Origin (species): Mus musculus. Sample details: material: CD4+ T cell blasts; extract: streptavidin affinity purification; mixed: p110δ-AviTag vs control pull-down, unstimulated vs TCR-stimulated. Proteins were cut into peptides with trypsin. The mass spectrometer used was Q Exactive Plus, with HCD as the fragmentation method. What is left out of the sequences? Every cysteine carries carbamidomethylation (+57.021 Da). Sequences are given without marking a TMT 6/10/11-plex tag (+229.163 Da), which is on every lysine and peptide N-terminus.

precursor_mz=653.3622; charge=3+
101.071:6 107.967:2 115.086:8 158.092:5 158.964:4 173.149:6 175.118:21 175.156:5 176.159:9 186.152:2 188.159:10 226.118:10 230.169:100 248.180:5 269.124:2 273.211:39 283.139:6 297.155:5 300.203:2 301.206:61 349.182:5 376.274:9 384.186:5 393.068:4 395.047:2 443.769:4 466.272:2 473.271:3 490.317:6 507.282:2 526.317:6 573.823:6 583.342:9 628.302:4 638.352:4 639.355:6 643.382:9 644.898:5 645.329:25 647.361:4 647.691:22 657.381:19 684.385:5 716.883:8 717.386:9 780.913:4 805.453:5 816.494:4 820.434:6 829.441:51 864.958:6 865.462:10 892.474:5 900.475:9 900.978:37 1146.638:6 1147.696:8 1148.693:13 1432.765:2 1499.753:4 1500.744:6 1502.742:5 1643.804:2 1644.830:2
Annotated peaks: [(101.071, "Q immonium"), (158.092, "y1-NH3"), (175.118, "y1"), (226.118, "internal PQ"), (230.169, "whole tag"), (273.211, "a1"), (283.139, "internal PQG"), (297.155, "internal PAQ"), (301.206, "b1"), (349.182, "y3"), (384.186, "internal PQGT"), (526.317, "b3"), (573.823, "y9 2+"), (583.342, "b4"), (628.302, "y6-NH3"), (645.329, "y6"), (647.361, "precursor-H2O 3+"), (647.691, "precursor-NH3 3+"), (657.381, "b9 2+"), (684.385, "b5"), (716.883, "y12 2+"), (717.386, "y12 2+ isotope"), (780.913, "y13 2+"), (805.453, "b12 2+"), (820.434, "y14-H2O 2+"), (829.441, "y14 2+"), (1146.638, "y9"), (1432.765, "y12")]
Call: APQGTQGSKPAQSSR
Confidence in the match: 0.99
Modifications: only the fixed ones; Calculated monoisotopic mass: 1957.0747 Da; Share of listed intensity explained: 67%; Backbone bonds with an ion: 9 of 14; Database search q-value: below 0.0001; Species: Mus musculus